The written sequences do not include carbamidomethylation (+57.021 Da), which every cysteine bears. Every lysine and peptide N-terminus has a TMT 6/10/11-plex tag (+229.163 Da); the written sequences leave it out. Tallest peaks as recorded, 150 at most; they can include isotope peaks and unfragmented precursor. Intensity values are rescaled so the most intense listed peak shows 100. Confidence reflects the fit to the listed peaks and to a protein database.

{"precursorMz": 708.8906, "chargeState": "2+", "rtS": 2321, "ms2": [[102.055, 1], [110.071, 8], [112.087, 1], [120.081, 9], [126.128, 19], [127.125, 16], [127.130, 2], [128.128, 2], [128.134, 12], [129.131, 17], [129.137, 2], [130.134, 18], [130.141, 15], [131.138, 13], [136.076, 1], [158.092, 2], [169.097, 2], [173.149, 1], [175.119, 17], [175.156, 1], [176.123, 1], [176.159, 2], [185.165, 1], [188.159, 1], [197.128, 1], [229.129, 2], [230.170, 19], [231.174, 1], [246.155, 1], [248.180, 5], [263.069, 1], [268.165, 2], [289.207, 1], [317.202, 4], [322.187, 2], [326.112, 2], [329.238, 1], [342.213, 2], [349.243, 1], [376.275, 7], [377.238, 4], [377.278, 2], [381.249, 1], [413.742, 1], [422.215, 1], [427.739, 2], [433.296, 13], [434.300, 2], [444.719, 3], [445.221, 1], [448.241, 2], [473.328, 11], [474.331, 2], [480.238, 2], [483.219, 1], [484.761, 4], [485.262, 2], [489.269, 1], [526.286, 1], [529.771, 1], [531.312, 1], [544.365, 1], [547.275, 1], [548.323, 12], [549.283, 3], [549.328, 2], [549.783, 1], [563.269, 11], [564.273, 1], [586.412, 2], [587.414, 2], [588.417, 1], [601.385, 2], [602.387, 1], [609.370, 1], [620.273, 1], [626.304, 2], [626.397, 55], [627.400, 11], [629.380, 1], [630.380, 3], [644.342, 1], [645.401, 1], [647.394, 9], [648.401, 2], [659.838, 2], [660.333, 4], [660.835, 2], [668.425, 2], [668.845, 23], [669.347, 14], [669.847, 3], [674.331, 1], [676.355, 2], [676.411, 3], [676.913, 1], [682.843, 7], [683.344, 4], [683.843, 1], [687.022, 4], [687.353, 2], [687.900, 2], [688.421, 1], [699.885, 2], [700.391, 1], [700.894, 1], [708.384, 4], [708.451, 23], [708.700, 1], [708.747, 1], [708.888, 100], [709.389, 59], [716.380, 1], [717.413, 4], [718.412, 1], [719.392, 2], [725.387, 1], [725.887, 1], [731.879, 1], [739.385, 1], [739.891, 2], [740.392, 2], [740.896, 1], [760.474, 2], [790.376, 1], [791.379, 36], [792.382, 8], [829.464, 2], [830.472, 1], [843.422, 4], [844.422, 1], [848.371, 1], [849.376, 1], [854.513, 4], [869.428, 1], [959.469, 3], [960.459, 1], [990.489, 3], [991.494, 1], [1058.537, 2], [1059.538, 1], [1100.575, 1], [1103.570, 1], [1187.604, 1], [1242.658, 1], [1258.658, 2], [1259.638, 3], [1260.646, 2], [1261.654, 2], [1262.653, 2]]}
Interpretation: SMDLDPAVIAR
Certainty: 99%
Mods: only the fixed ones
Elemental formula: C58[13C]4H106N15[15N]O19S
Theoretical neutral mass: 1415.7645 Da
Matched intensity: 60%
Bonds covered: 9 of 10
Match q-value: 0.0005
Residues the ladder does not order: P6-A7
Peaks accounted for: [(175.119, "y1"), (246.155, "y2"), (626.397, "y6"), (854.513, "y8"), (1100.575, "y10"), (317.202, "b1"), (448.241, "b2"), (563.269, "b3"), (676.355, "b4"), (791.379, "b5"), (959.469, "b7"), (1058.537, "b8"), (1242.658, "b10"), (158.092, "y1-NH3"), (229.129, "y2-NH3"), (342.213, "y3-NH3"), (609.370, "y6-NH3"), (289.207, "a1"), (699.885, "prec-H2O^2"), (708.888, "prec^2"), (268.165, "int(PAV)"), (381.249, "int(PAVI)"), (112.087, "imm R-NH3"), (230.170, "intact tag"), (126.128, "reporter"), (127.125, "reporter"), (127.130, "reporter"), (128.128, "reporter"), (128.134, "reporter"), (129.131, "reporter"), (129.137, "reporter"), (130.134, "reporter"), (130.141, "reporter"), (131.138, "reporter"), (176.123, "y1+i"), (231.174, "intact tag+i"), (564.273, "b3+i"), (627.400, "y6+i"), (700.391, "prec-H2O^2+i"), (700.894, "prec-H2O^2+2i"), (709.389, "prec^2+i"), (792.382, "b5+i"), (1059.538, "b8+i")]

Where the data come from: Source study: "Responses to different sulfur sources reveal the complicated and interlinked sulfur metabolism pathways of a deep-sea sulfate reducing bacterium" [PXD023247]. The biological source of the sample is Oceanidesulfovibrio marinus. Protein cleavage by trypsin. Acquisition: HCD on Q Exactive Plus.